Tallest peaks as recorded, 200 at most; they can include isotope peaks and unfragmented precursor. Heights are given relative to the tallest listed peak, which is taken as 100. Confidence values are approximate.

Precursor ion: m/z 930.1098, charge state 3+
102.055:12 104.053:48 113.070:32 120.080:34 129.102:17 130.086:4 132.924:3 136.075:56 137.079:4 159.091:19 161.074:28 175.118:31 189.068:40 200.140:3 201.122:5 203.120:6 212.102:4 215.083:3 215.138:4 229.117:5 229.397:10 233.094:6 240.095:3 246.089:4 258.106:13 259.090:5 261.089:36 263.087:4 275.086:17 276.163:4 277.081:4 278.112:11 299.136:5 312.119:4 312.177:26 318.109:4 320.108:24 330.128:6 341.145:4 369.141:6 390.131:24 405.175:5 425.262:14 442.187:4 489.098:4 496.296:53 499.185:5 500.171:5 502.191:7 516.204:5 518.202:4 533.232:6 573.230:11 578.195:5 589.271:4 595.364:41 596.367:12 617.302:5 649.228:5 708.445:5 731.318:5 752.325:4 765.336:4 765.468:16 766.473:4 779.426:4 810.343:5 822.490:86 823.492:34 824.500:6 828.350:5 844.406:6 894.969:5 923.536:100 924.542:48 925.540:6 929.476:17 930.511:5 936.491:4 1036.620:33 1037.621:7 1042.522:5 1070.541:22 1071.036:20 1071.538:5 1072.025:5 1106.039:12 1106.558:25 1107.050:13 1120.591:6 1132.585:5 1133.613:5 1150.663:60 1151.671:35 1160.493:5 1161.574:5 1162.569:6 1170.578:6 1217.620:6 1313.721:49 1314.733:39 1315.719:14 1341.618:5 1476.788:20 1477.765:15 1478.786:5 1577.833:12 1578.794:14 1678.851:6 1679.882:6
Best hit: GMMEEAGFEQTTYYNLTGGIVALHR
Estimated confidence: very strong
Modifications: none; Molecular formula: C122H186N32O39S2; Theoretical neutral mass: 2787.2996 Da; Precursor error: +2.8 ppm; Matched intensity: 73%; Cleavages seen: 19 of 24; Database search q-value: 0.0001; Measured neutral mass: 2787.308 Da; Order taken from the database: G1-M2, G7-T11
Annotated peaks: 102.055 (imm E), 104.053 (imm M), 120.080 (imm F), 136.075 (imm Y), 137.079 (imm Y+i), 161.074 (a2), 175.118 (y1), 189.068 (b2), 215.138 (int(LT)), 233.094 (int(ME-CO)), 240.095 (int(EQ-H2O)), 258.106 (int(EQ)), 259.090 (int(EE)), 261.089 (int(ME)), 263.087 (int(MM)), 278.112 (int(YN)), 312.119 (int(EEA-H2O)), 312.177 (y2), 320.108 (b3), 330.128 (int(EEA)), 390.131 (int(MEE)), 405.175 (int(FEQ)), 425.262 (y3), 496.296 (y4), 578.195 (b5), 595.364 (y5), 596.367 (y5+i), 649.228 (b6), 708.445 (y6), 765.468 (y7), 766.473 (y7+i), 822.490 (y8), 823.492 (y8+i), 824.500 (y8+2i), 894.969 (y16-H2O^2), 923.536 (y9), 924.542 (y9+i), 925.540 (y9+2i), 1036.620 (y10), 1037.621 (y10+i), 1070.541 (y19^2), 1071.036 (y19^2+i), 1071.538 (y19^2+2i), 1150.663 (y11), 1151.671 (y11+i), 1161.574 (y21-H2O^2), 1170.578 (y21^2), 1313.721 (y12), 1314.733 (y12+i), 1476.788 (y13), 1577.833 (y14)

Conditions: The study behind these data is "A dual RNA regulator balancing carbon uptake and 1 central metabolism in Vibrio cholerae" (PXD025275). The sample originates from Vibrio cholerae O1 biovar El Tor str. N16961. The digest was prepared with trypsin. Note that the data were acquired on Q Exactive Plus with HCD fragmentation.